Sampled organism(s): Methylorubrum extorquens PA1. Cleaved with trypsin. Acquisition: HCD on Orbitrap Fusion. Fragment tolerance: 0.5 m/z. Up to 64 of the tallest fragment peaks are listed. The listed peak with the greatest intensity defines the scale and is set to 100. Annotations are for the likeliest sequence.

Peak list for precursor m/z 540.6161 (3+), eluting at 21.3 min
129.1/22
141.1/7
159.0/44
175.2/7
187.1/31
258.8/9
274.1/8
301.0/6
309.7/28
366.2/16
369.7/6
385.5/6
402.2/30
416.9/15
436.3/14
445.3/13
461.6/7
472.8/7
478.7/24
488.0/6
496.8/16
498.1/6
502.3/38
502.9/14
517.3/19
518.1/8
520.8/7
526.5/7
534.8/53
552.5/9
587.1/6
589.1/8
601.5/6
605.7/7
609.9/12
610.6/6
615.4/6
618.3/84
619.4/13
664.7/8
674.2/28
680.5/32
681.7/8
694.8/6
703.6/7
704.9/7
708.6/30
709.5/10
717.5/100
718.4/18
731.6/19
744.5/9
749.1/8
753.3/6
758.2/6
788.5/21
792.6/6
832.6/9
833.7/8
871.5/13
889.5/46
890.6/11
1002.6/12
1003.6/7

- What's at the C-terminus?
  Arginine (R)

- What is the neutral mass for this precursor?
  The expression (m/z − 1.00728) × 3 evaluates to 1618.826 Da.

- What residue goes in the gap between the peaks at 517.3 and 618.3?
  The match is threonine (T): gap 101.0, residue mass 101.0.

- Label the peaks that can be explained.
  y1 = 175.2; y4 = 517.3; y5 = 618.3; y5++ = 309.7; y6 = 731.6; y6++ = 366.2; y7 = 832.6; y7++ = 416.9; y12++ = 717.5; y12+++ = 478.7; b2 = 187.1; b7 = 788.5; b8 = 889.5; b8++ = 445.3; b9 = 1002.6; b10++ = 552.5; y12-H2O++ = 708.6; b8-H2O = 871.5; b8-H2O++ = 436.3; a2 = 159.0; b4 or y3 = 402.2; b11++ or y10++ = 609.9; y11++ or b12++ = 674.2; precursor-H2O+++ = 534.8; y5 13C = 619.4; b8 13C = 890.6; b9 13C = 1003.6

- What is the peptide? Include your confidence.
  DASQRTETITDKVR (very high)

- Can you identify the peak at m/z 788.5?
  m/z 788.5 is b7: the first 7 residues (DASQRTE), charge 1+.

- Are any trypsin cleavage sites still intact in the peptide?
  2 missed: after R5 and K12.